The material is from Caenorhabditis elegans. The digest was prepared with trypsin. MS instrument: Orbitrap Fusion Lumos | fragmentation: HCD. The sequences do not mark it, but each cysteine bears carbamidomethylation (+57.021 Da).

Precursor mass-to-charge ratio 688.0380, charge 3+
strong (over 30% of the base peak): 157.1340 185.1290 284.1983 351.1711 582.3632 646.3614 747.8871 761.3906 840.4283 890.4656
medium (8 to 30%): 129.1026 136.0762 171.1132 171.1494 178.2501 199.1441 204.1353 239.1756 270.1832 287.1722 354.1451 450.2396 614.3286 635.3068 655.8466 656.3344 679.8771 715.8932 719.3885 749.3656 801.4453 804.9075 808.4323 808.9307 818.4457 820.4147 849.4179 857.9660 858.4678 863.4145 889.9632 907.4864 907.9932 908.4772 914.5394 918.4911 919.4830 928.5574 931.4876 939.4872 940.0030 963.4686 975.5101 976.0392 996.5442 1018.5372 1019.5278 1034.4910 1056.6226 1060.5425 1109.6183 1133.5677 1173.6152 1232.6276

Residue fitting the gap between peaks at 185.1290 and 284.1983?
The match is valine (V): gap 99.0693, residue mass 99.0684.

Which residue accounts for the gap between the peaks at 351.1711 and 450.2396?
gap=99.0685; residue=valine (V); residue mass=99.0684

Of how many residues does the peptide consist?
Residue count: 20.

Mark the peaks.
129.1026  y1-H2O
157.1340  a2
171.1132  int. AV
171.1494  int. VV-CO
185.1290  b2
199.1441  int. VV
204.1353  y2
270.1832  int. AVV
284.1983  b3
287.1722  y3-CH4SO
351.1711  y3
450.2396  y4
582.3632  y6-CH4SO
646.3614  y6
655.8466  y12^2
715.8932  y14-CH4SO^2
747.8871  y14^2
761.3906  y7
804.9075  y15^2
808.4323  y16-CH4SO^2
808.9307  y16-CH4SO^2 M+1
840.4283  y16^2
857.9660  y17-CH4SO^2
858.4678  y17-CH4SO^2 M+1
889.9632  y17^2
890.4656  y17^2 M+1
931.4876  y9
996.5442  y10-CH4SO
1060.5425  y10
1109.6183  y11-CH4SO
1173.6152  y11

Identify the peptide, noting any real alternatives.
IAVVANPSHLEAVDPVVM[+15.9949]GK (confidence 99%)

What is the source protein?
2-oxoglutarate dehydrogenase, mitochondrial (ogdh-1, O61199), residues 372 to 391.

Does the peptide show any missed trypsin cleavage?
No missed cleavages.

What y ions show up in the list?
y2, y3, y4, y6, y7, y9, y10, y11, y12, y14, y15, y16 and y17.